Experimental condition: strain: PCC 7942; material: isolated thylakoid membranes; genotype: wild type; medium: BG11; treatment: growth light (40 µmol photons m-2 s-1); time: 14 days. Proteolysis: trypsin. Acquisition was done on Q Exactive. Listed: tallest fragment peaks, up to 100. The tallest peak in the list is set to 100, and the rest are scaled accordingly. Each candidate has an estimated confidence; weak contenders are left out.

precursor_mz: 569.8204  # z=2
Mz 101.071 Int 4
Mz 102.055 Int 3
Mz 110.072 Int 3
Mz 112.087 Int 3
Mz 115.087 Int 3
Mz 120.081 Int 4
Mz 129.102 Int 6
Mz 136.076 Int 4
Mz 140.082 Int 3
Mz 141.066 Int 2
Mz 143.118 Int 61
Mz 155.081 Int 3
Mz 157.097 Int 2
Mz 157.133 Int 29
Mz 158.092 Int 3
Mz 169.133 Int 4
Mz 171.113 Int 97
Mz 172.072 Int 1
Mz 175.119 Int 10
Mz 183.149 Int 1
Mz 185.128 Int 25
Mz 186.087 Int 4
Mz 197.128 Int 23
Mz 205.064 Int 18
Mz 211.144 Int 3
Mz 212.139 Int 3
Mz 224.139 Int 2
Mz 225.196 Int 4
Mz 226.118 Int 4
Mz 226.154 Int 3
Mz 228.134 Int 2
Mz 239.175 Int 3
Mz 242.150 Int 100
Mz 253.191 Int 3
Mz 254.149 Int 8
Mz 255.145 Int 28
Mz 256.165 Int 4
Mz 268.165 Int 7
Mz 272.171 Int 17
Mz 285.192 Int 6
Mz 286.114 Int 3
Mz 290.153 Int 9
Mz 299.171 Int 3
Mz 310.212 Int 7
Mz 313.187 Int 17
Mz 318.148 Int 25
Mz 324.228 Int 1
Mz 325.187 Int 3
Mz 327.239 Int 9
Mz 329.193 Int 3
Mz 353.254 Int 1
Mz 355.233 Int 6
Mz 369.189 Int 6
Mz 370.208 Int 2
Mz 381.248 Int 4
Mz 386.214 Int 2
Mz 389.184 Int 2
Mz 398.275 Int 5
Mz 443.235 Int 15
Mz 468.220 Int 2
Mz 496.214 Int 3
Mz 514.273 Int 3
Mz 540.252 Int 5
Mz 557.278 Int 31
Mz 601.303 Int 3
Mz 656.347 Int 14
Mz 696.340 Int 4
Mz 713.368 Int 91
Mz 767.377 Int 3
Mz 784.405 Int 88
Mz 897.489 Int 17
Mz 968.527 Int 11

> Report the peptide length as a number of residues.
The peptide has 12 residues.

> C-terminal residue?
R, that is, arginine.

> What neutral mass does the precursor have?
The calculation (m/z − 1.00728) × 2 returns 1137.626 Da.

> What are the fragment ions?
242.150,b3
171.113,b2
713.368,y7
784.405,y8
143.118,a2
557.278,y5
157.133,internal-LA-CO
255.145,y2-NH3
185.128,internal-LA
897.489,y9
313.187,internal-ALAG
272.171,y2
443.235,y4
656.347,y6
968.527,y10
175.119,y1
327.239,a4
129.102,internal-GV-CO
355.233,b4
369.189,y3-NH3
540.252,y5-NH3
696.340,y7-NH3
256.165,internal-ALA
767.377,y8-NH3
286.114,internal-NGN
112.087,immonium R-NH3
158.092,y1-NH3
228.134,internal-AGV
157.097,internal-GV
224.139,b3-H2O
386.214,y3
172.072,internal-NG

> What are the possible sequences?
GLALAGVNGNPR, 0.99

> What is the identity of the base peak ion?
m/z 242.150 is identified as b3, representing the first 3 residues (GLA), charge 1+.

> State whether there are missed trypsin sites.
Missed cleavages: none.